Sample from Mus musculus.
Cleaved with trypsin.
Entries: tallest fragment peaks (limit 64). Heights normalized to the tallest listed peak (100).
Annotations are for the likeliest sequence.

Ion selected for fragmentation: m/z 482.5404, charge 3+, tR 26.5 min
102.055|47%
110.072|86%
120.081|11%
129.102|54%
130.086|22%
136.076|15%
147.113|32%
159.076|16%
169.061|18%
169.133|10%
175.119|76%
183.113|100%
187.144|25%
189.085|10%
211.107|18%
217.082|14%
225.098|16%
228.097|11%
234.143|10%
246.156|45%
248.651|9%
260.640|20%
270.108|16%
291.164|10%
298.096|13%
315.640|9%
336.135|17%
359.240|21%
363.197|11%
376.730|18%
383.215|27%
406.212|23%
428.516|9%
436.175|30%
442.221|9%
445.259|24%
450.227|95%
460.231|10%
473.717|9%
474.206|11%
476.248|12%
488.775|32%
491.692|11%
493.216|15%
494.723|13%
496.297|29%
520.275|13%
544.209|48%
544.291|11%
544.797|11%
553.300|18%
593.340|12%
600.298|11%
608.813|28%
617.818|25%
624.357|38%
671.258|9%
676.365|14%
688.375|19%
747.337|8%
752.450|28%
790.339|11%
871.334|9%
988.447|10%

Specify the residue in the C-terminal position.
R, that is, arginine.

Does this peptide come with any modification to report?
Yes. The peptide carries the following: trioxidation on C9.

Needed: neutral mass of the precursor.
Take the m/z, subtract 1.00728, multiply what remains by 3, and you get 1444.599 Da.

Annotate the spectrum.
y1+: 175.12
y2+: 246.16
y3+: 383.22
y4+: 520.28
y4++: 260.64
y5+: 671.26
y5++: 336.14
y7+: 871.33
y7++: 436.18
y9++: 544.21
y8-H2O++: 491.69
b3-H2O+: 228.10
Imm-E: 102.06
Imm-H: 110.07

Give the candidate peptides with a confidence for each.
1. GSTISEAEC(+47.98)HHAR	good

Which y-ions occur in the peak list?
y1, y2, y3, y4, y5, y7 and y9.